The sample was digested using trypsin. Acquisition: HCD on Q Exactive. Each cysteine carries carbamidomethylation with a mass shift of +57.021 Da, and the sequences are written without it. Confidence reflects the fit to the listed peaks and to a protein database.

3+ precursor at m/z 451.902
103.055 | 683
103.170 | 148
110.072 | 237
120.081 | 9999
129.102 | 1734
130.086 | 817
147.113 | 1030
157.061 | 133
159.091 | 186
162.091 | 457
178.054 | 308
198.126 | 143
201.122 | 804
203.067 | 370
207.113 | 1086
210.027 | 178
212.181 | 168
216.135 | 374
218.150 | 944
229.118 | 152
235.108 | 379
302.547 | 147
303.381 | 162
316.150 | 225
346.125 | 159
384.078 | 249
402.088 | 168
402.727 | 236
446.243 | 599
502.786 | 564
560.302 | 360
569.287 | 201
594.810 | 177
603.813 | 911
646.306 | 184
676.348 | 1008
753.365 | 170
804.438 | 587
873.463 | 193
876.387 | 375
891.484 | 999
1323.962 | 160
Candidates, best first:
* FSDLSKDETIAK	high
Elemental formula: C59H96N14O22 | Backbone bonds with an ion: 8 of 11 | Neutral mass: 1352.684 Da | Order not shown by the fragments: D7-I10
Assigned peaks: y1 = 147.113, y2 = 218.150, y6 = 676.348, y7 = 804.438, y7++ = 402.727, y8 = 891.484, y8++ = 446.243, y9++ = 502.786, y10++ = 560.302, y11++ = 603.813, b2 = 235.108, y1-H2O = 129.102, y1-NH3 = 130.086, y2-NH3 = 201.122, y8-H2O = 873.463, y11-H2O++ = 594.810, a2 = 207.113, internal-SK-H2O = 198.126, internal-SD = 203.067, internal-SK = 216.135, internal-DL = 229.118, internal-SDL = 316.150, internal-DET = 346.125, imm F = 120.081